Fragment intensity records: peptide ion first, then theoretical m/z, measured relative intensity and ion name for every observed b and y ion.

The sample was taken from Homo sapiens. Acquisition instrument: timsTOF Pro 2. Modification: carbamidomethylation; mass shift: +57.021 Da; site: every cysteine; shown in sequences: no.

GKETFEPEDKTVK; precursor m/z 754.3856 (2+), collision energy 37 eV
315.166=88 = b3
416.214=67 = b4
475.324=69 = y4
563.282=59 = b5
692.325=71 = b6
816.446=81 = y7
945.489=100 = y8
1033.447=48 = b9
1092.557=32 = y9
1161.542=23 = b10
1193.605=56 = y10
1262.590=42 = b11
1322.647=37 = y11

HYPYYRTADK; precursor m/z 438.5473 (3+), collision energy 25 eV
262.140=48 = y2
301.130=56 = b2
333.177=49 = y3
398.182=89 = b3
434.225=13 = y4
440.709=43 = b6++
507.256=100 = y8++
561.246=60 = b4
584.265=55 = b9++
588.788=77 = y9++
590.326=42 = y5
724.309=49 = b5
753.389=38 = y6
916.452=31 = y7
1013.505=42 = y8

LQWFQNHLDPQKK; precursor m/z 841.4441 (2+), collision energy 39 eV
428.229=100 = b3
500.319=65 = y4
979.532=72 = y8
1067.542=60 = b8
1182.569=34 = b9

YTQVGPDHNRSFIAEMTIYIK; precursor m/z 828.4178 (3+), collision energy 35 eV
393.177=34 = b3
423.260=99 = y3
492.245=66 = b4
536.344=59 = y4
549.267=24 = b5
701.829=57 = b12++
736.403=74 = y12++
758.371=79 = b13++
761.346=45 = b7
897.475=46 = y7
898.405=35 = b8
967.993=48 = y16++
968.512=73 = y8
974.455=53 = b17++
996.504=100 = y17++
1030.997=13 = b18++
1046.038=77 = y18++
1081.596=29 = y9
1110.068=46 = y19++
1112.528=54 = b19++
1160.591=37 = y20++
1169.070=65 = b20++
1228.665=35 = y10

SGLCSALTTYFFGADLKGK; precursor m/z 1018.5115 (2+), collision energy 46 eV
445.313=100 = y4
576.245=83 = b6
688.399=73 = y7
689.329=93 = b7
835.467=52 = y8
982.536=70 = y9
1145.599=48 = y10
1201.556=61 = b11
1246.647=52 = y11
1347.694=25 = y12
1460.778=72 = y13

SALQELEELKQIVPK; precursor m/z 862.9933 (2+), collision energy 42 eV
244.166=100 = y2
400.219=55 = b4
529.262=9 = b5
584.377=45 = y5
642.346=63 = b6
712.472=52 = y6
771.388=45 = b7
825.556=73 = y7
900.431=79 = b8
1083.641=30 = y9
1196.725=44 = y10
1325.767=21 = y11
1382.753=18 = b12
1481.821=53 = b13

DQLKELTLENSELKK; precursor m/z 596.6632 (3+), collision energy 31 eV
244.093=68 = b2
307.661=77 = b5++
414.727=63 = b7++
424.230=68 = y7++
485.272=41 = b4
517.334=71 = y4
535.790=73 = b9++
587.838=35 = y10++
604.366=63 = y5
614.314=100 = b5
636.328=46 = b11++
652.359=48 = y11++
700.849=58 = b12++
716.406=62 = y12++
718.409=95 = y6
727.398=46 = b6
772.948=42 = y13++
828.446=47 = b7
847.452=50 = y7
941.530=68 = b8
960.536=44 = y8
1061.584=13 = y9
1184.616=32 = b10
1303.710=36 = y11
1513.774=25 = b13

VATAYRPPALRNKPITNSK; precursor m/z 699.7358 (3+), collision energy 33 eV
449.235=41 = y4
506.261=43 = b5
659.372=41 = y6
662.362=32 = b6
719.917=100 = b13++
768.444=54 = b14++
901.510=12 = y8
932.531=42 = b17++
964.047=29 = y17++
1435.838=31 = y13

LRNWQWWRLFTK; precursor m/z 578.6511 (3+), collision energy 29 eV
248.160=37 = y2
285.661=66 = b4++
349.690=52 = b5++
384.235=62 = b3
395.229=35 = y3
425.750=38 = y6++
508.313=36 = y4
518.790=38 = y7++
570.315=76 = b4
613.820=44 = b8++
664.414=26 = y5
670.362=53 = b9++
698.373=38 = b5
732.880=36 = y10++
743.896=100 = b10++
794.420=61 = b11++
810.931=31 = y11++
850.493=37 = y6
884.453=19 = b6
1036.573=26 = y7
1070.532=26 = b7